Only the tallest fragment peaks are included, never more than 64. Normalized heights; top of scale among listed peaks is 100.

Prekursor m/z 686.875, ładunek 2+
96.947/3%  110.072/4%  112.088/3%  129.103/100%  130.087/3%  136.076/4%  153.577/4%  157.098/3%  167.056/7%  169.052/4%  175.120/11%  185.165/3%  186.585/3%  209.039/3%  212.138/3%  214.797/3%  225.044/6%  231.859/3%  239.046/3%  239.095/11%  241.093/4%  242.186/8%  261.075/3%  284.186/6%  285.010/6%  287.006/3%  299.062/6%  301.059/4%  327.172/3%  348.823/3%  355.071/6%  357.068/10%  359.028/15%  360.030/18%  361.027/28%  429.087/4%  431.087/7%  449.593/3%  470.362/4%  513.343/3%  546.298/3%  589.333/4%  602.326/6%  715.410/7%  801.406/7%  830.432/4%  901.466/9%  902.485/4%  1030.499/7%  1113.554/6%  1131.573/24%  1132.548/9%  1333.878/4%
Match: IKTEADIQVAER
ID confidence: 99%
Chemical formula: C58H101N17O21
Explained intensity: 20%
Protein match: Periplasmic heavy metal sensor (NITMOv2_3763, A0A0K2GH25)
Location: 94-105
Observed mass: 1371.735 Da
Annotation: 175.120 y1; 602.326 y5; 715.410 y6; 830.432 y7; 901.466 y8; 1030.499 y9; 1131.573 y10; 242.186 b2; 1113.554 y10-H2O; 112.088 imm. R-NH3

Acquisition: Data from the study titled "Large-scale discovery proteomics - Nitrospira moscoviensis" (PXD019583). The sample originates from Nitrospira moscoviensis. Sample details: strain: M-1; genome: NZ_CP011801.1; material: cells; medium: NOB mineral salts medium with nitrite; setting: membrane bioreactor, steady state; extract: membrane protein fraction (DDM solubilised). Cleavage enzyme: trypsin. Acquisition instrument: Q Exactive.